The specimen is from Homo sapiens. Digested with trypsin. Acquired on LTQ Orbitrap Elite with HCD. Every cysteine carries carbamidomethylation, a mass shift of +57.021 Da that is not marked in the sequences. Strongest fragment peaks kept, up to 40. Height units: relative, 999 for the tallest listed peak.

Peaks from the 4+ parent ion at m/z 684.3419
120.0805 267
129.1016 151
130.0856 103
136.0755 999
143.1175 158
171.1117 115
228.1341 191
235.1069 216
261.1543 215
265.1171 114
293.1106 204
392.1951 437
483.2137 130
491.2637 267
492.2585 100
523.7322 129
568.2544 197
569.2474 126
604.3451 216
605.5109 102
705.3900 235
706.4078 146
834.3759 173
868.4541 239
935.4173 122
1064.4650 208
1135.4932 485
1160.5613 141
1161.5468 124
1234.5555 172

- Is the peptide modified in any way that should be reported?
  No modifications to list.

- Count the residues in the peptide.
  Residue count: 24.

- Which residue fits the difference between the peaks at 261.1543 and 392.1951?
  Subtraction gives 131.0408, which matches the residue mass of methionine (M) (131.0405).

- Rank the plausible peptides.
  {"DFGTHYITEAVLGGIYEYTLVMNK": 0.99}

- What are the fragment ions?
  261.1543 -> y2, 392.1951 -> y3, 491.2637 -> y4, 604.3451 -> y5, 705.3900 -> y6, 868.4541 -> y7, 1160.5613 -> y9, 834.3759 -> b7, 935.4173 -> b8, 1064.4650 -> b9, 1135.4932 -> b10, 568.2544 -> b10^2, 1234.5555 -> b11, 129.1016 -> y1-H2O, 130.0856 -> y1-NH3, 523.7322 -> b9-H2O^2, 235.1069 -> a2, 143.1175 -> internal AV-CO, 171.1117 -> internal AV, 228.1341 -> internal LGG, 265.1171 -> internal YT, 293.1106 -> internal YE, 120.0805 -> immonium F, 136.0755 -> immonium Y

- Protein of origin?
  Complement component C8 beta chain (C8B, P07358), residues 339 to 362.

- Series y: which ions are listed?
  y2, y3, y4, y5, y6, y7 and y9.

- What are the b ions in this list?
  b7, b8, b9, b10 and b11.

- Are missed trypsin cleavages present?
  No missed cleavages.